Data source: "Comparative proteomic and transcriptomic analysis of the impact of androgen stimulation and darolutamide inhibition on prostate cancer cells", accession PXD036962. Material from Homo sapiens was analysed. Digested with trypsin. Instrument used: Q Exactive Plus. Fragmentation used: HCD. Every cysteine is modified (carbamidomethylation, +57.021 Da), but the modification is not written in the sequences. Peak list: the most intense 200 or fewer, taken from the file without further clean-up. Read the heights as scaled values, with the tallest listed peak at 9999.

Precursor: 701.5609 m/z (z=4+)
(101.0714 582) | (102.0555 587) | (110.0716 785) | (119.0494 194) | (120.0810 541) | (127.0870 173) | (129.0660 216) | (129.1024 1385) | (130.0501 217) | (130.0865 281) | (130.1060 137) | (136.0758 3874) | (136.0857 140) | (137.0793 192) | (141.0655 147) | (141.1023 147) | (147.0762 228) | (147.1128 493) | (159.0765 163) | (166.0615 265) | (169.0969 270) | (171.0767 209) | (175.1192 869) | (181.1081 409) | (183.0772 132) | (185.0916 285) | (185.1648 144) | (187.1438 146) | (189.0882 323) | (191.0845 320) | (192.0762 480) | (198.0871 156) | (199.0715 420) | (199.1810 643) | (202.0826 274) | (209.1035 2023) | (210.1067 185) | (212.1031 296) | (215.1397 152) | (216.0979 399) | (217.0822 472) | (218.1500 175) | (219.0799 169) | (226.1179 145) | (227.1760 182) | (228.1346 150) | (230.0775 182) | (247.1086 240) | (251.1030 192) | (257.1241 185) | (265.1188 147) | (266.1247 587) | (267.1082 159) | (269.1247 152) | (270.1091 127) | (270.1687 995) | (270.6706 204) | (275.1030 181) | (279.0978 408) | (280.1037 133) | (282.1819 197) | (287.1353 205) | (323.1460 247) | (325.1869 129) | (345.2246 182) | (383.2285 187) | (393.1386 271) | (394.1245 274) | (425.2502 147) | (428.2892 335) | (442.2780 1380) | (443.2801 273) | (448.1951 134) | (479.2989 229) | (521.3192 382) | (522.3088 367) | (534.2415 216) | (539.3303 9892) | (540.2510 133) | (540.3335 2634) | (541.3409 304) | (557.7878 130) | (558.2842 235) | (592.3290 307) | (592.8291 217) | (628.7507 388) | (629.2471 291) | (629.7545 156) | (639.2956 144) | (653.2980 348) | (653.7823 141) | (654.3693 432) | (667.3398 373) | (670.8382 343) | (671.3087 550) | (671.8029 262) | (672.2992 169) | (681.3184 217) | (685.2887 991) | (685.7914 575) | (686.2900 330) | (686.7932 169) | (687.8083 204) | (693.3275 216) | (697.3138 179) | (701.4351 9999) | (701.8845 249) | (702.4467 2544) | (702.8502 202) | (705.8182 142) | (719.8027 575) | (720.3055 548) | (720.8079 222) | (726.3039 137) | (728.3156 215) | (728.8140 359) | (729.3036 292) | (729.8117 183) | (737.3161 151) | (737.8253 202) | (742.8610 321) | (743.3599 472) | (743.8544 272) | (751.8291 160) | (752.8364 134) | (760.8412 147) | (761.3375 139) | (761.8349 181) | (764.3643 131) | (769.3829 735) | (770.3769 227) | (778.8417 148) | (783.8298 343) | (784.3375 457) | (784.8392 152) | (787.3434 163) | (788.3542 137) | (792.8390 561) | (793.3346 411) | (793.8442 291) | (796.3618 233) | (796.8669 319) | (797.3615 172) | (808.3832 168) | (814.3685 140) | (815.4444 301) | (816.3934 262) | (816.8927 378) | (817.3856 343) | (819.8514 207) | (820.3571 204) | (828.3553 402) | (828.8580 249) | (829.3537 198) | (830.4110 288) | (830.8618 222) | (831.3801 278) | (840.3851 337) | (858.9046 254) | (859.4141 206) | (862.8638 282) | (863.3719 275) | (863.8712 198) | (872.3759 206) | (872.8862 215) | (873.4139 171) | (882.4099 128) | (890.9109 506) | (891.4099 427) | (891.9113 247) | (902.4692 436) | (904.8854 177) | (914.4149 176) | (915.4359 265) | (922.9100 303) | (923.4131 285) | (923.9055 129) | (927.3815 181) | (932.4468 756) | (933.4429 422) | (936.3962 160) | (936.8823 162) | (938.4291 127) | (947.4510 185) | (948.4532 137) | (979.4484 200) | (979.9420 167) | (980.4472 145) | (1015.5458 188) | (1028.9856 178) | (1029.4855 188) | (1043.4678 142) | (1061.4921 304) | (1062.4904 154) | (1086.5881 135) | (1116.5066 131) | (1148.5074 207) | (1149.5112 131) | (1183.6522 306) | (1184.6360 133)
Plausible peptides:
* AHGGPNFM(ox)M(ox)HSGISQASEYDDPPGLR [99%]
Calculated monoisotopic mass: 2802.2126 Da
Precursor error: +0.7 ppm
Backbone bonds with an ion: 15 of 25
Measured neutral mass: 2802.214 Da
Order not shown by the fragments: A1-H2, P5-N6, F7-G12, A16-S17, G24-L25
Peak identities: 175.1192: y1, 345.2246: y3, 442.2780: y4, 539.3303: y5, 270.1687: y5^2, 769.3829: y7, 932.4468: y8, 1061.4921: y9, 209.1035: b2, 266.1247: b3, 323.1460: b4, 534.2415: b6, 628.7507: b12^2, 685.2887: b13^2, 728.8140: b14^2, 792.8390: b15^2, 936.3962: b18^2, 425.2502: y4-NH3, 522.3088: y5-NH3, 979.4484: y18-H2O^2, 719.8027: b14-H2O^2, 783.8298: b15-H2O^2, 819.8514: b16-NH3^2, 862.8638: b17-H2O^2, 927.3815: b18-H2O^2, 181.1081: a2, 141.0655: int(AS-H2O), 159.0765: int(AS), 189.0882: int(SE-CO), 198.0871: int(SQ-H2O), 199.0715: int(SE-H2O), 212.1031: int(PN), 216.0979: int(SQ), 217.0822: int(SE), 251.1030: int(YD-CO), 269.1247: int(GPN), 279.0978: int(YD), 287.1353: int(SQA), 394.1245: int(YDD), 101.0714: imm Q, 102.0555: imm E, 110.0716: imm H, 120.0810: imm F, 136.0758: imm Y, 137.0793: imm Y M+1, 210.1067: b2 M+1, 270.6706: y5^2 M+1, 280.1037: int(YD) M+1, 443.2801: y4 M+1, 540.3335: y5 M+1, 541.3409: y5 M+2, 629.2471: b12^2 M+1, 629.7545: b12^2 M+2, 685.7914: b13^2 M+1, 686.2900: b13^2 M+2, 686.7932: b13^2 M+3, 720.3055: b14-H2O^2 M+1, 720.8079: b14-H2O^2 M+2, 784.3375: b15-H2O^2 M+1, 784.8392: b15-H2O^2 M+2, 793.3346: b15^2 M+1, 820.3571: b16-NH3^2 M+1, 863.3719: b17-H2O^2 M+1, 863.8712: b17-H2O^2 M+2, 933.4429: y8 M+1, 979.9420: y18-H2O^2 M+1, 980.4472: y18-H2O^2 M+2, 1062.4904: y9 M+1